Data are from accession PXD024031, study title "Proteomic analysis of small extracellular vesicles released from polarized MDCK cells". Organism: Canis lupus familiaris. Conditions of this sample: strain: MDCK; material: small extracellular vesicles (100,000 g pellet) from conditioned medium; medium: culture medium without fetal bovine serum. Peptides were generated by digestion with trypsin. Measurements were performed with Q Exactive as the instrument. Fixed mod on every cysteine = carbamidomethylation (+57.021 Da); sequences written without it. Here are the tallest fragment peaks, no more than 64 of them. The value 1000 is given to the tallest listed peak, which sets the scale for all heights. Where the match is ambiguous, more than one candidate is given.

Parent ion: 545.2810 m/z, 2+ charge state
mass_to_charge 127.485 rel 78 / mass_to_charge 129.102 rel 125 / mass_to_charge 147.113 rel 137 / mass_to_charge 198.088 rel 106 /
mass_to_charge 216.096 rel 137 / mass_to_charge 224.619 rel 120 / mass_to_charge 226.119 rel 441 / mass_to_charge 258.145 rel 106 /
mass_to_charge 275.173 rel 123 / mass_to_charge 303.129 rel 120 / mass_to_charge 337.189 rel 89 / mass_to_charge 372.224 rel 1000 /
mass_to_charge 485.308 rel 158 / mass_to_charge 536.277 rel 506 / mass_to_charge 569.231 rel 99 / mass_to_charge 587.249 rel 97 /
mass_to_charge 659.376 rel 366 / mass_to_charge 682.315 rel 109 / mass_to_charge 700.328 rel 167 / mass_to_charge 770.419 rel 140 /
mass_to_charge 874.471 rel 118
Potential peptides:
1) QSSQSSLPQK 99%
Monoisotopic mass: 1088.5462 Da
Precursor error: +1.1 ppm
Backbone bonds with an ion: 7 of 9
Precursor neutral mass: 1088.547 Da
Peak labels:
- y1-H2O, 129.102
- y1, 147.113
- b2-H2O, 198.088
- b2, 216.096
- int. PQ, 226.119
- y2-NH3, 258.145
- y2, 275.173
- b3, 303.129
- y3, 372.224
- y4, 485.308
- p-H2O++, 536.277
- b6-H2O, 587.249
- y6, 659.376
- b7-H2O, 700.328
- y7-NH3, 770.419
- y8, 874.471